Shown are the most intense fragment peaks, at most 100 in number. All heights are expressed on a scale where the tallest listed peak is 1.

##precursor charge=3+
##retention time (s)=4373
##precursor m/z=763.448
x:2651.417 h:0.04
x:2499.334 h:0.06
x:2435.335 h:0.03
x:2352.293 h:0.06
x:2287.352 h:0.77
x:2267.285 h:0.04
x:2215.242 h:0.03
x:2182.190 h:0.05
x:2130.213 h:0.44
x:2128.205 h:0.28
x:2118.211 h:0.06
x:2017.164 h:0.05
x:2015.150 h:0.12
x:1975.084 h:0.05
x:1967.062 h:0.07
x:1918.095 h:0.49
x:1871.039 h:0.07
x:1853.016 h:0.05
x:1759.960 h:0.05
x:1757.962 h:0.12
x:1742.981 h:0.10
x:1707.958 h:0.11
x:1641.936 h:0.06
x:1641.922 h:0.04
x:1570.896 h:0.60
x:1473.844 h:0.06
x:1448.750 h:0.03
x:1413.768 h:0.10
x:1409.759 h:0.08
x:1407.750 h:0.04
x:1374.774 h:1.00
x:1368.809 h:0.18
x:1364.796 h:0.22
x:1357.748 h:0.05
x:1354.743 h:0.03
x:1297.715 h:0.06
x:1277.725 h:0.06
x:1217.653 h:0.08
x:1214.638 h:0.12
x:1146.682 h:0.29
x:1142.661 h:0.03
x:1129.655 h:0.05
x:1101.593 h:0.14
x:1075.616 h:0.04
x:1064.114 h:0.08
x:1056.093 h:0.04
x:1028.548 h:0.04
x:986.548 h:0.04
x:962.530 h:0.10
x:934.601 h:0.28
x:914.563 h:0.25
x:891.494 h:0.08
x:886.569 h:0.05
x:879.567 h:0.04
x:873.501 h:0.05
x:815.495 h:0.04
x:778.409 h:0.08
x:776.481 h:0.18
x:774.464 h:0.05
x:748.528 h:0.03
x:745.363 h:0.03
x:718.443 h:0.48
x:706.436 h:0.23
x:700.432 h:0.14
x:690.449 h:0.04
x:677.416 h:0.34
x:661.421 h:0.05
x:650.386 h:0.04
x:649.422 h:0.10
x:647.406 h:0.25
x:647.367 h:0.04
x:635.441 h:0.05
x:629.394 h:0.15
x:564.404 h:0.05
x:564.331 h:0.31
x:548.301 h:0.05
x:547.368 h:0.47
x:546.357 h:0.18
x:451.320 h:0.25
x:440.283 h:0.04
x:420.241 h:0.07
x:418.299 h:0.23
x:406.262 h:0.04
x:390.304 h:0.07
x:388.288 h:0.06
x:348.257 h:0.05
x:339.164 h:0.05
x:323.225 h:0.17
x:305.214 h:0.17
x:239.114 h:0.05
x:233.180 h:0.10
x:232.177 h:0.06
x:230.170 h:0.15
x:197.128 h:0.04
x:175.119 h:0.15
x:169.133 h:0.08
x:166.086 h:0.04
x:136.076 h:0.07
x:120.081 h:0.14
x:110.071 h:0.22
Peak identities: [(175.119, "y1+"), (934.601, "y5+"), (1146.682, "y7+"), (1277.725, "y8+"), (1374.774, "y9+"), (1473.844, "y10+"), (1570.896, "y11+"), (1641.936, "y12+"), (1742.981, "y13+"), (1871.039, "y14+"), (418.299, "b1+"), (546.357, "b2+"), (647.406, "b3+"), (718.443, "b4+"), (815.495, "b5+"), (914.563, "b6+"), (1142.661, "b8+"), (1354.743, "b10+"), (2015.150, "b13+"), (1129.655, "y7-NH3+"), (1357.748, "y9-NH3+"), (1853.016, "y14-H2O+"), (629.394, "b3-H2O+"), (700.432, "b4-H2O+"), (390.304, "a1+"), (690.449, "a4+"), (886.569, "a6+"), (661.421, "int. DLK(tmtpro)"), (873.501, "int. PDLK(tmtpro)N(deam)"), (305.214, "cleaved tag")]
Likeliest peptide: (tmtpro)-LQTAPVPMPDLK(tmtpro)N(deam)VR, probability 0.85; something else, probability 0.15
Matched intensity: 39%
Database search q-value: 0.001
Precursor neutral mass: 2287.322 Da
Residues the ladder does not order: P9-D10, L11-N13

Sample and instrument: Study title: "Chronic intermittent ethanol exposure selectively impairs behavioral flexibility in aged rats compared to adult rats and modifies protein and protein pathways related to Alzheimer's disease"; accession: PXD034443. The origin of the sample is Rattus norvegicus. Hippocampus homogenized in 8 M urea/HEPES by sonication, reduced with TCEP, alkylated with iodoacetamide, trypsin digested; TMTpro labelled, fractionated, phosphopeptides enriched for phospho runs; analysed on Q Exactive HF. Experimental condition: material: hippocampus; time: aged (70 weeks old at start); tmt mix: ethanol gavage and water gavage rats; fraction: 10. The protein sample was treated with trypsin for digestion. Mass spectrometer used: Q Exactive HF.